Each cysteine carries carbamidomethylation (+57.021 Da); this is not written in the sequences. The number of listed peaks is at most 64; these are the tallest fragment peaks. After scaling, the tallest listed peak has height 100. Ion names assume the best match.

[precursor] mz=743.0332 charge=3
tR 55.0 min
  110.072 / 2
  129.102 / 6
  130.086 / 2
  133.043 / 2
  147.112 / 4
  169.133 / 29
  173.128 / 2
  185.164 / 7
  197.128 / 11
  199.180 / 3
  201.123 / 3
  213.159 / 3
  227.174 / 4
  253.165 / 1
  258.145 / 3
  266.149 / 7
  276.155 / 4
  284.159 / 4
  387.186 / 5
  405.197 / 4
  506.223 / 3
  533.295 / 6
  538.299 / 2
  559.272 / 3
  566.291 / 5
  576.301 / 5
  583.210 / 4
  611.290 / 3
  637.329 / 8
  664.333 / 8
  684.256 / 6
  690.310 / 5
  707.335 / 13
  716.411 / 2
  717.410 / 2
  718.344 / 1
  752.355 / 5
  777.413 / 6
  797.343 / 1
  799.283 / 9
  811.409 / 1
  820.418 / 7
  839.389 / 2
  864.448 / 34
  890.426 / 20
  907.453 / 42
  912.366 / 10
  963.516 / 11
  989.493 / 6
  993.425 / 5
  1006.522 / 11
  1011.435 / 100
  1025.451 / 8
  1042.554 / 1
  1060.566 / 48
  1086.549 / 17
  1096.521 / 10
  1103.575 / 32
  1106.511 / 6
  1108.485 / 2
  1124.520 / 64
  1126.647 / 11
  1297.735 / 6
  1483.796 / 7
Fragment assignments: 147.112 y(1), 276.155 y(2), 405.197 y(3), 576.301 y(4), 707.335 y(5), 820.418 y(6), 907.453 y(7), 1006.522 y(8), 1103.575 y(9), 213.159 b(2), 566.291 b(5), 637.329 b(6), 752.355 b(7), 839.389 b(8), 1011.435 b(10), 506.223 b(10) 2+, 1124.520 b(11), 611.290 b(12) 2+, 129.102 y(1)-H2O, 130.086 y(1)-NH3, 258.145 y(2)-H2O, 387.186 y(3)-H2O, 559.272 y(4)-NH3, 690.310 y(5)-NH3, 890.426 y(7)-NH3, 989.493 y(8)-NH3, 1086.549 y(9)-NH3, 993.425 b(10)-H2O, 1106.511 b(11)-H2O, 185.164 a(2), 538.299 a(5), 1096.521 a(11), 169.133 internal-PV-CO, 173.128 internal-SL-CO, 197.128 internal-PV, 201.123 internal-SL, 266.149 internal-PVS-H2O, 284.159 internal-PVS, 110.072 immonium H
Best candidate: VLDTHADSGDLPVSLMK[Carbamyl]EEK, 90%
Chemical formula: C94H155N25O35S; Calculated mass: 2226.0838 Da; Explained intensity: 71%; Bond coverage: 15 of 19; Measured neutral mass: 2226.078 Da; Order not fixed by the main ion series: V1-L2, D3-H5, G9-D10

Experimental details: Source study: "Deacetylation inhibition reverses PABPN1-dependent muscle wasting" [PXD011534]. The analysed material came from Mus musculus. Recorded for this sample: genotype: PABPN1 knockdown (shRNA); extract: acetyl-lysine peptide enrichment. Proteins were subjected to digestion with trypsin. The spectra were recorded on Q Exactive.